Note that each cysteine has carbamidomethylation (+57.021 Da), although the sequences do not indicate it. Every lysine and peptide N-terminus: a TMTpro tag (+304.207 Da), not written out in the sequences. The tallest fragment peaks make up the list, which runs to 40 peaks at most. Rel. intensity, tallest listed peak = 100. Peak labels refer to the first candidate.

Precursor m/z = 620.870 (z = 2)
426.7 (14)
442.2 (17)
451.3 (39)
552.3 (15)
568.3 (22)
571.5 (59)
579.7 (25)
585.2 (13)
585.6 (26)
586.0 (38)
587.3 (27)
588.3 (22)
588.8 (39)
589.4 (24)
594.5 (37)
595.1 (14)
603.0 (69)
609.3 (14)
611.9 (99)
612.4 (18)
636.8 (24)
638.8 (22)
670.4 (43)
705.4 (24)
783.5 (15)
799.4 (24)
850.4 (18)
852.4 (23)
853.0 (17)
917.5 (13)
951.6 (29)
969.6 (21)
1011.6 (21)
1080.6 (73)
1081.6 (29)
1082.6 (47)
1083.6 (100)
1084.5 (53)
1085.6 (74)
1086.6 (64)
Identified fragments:
ion	m/z
y5	571.5
y7	799.4
b1	442.2
b4	783.5
b6	969.6
b5-H2O	852.4
b6-H2O	951.6
y6 or b3	670.4
p-H2O^2	611.9
Best candidate: HEVLSVPR, probability 99%
Modifications: only the fixed ones
Source protein: RfbN protein (KY5_8107c, A0A291QNP5)
Location: 96-103
Species: Streptomyces formicae
Neutral mass: 1239.725 Da

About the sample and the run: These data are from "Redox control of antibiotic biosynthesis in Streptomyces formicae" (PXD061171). Organism of origin: Streptomyces formicae. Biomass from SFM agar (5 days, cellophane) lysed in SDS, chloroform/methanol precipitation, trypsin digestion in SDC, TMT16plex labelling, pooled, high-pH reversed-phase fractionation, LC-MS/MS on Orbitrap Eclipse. Conditions of this sample: material: whole-cell biomass; medium: SFM agar; time: 5 days growth. Digestion protease: trypsin. Fragmentation was carried out by CID, with Orbitrap Eclipse as the instrument. Fragment tolerance: 0.5 m/z.